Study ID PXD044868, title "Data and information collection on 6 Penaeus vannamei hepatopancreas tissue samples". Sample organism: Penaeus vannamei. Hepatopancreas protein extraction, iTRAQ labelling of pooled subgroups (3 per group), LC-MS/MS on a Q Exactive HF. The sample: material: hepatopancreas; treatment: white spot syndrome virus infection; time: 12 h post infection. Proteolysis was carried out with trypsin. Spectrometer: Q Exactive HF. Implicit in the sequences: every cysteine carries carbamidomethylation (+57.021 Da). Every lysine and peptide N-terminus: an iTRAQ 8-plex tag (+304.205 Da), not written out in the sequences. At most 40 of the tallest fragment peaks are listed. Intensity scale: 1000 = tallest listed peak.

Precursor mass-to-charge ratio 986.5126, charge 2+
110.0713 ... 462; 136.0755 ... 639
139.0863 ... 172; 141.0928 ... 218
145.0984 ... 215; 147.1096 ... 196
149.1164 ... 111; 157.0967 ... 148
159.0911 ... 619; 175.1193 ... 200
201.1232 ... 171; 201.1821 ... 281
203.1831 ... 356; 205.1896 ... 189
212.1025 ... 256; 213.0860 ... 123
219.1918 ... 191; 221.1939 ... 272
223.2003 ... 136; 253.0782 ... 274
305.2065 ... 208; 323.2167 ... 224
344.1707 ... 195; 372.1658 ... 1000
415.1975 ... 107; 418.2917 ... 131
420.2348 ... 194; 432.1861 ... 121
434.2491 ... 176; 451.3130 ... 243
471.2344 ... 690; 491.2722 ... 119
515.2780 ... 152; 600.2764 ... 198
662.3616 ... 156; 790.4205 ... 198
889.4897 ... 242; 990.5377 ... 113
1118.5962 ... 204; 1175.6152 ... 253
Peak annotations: 434.2491 (b1); 662.3616 (b3); 790.4205 (b4); 889.4897 (b5); 990.5377 (b6); 1118.5962 (b8); 1175.6152 (b9); 136.0755 (imm Y)
Peptide call: ELDQVTGAGYQTVLSS [85%]
Mods: only the fixed ones
Error: +0.1 ppm
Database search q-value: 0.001
From protein: beta-N-acetylhexosaminidase (C7M84_017251, A0A423SKW6)
Location: 403-418
Organism: Penaeus vannamei
Observed mass: 1971.011 Da
Peptide ends: one end was not made by the enzyme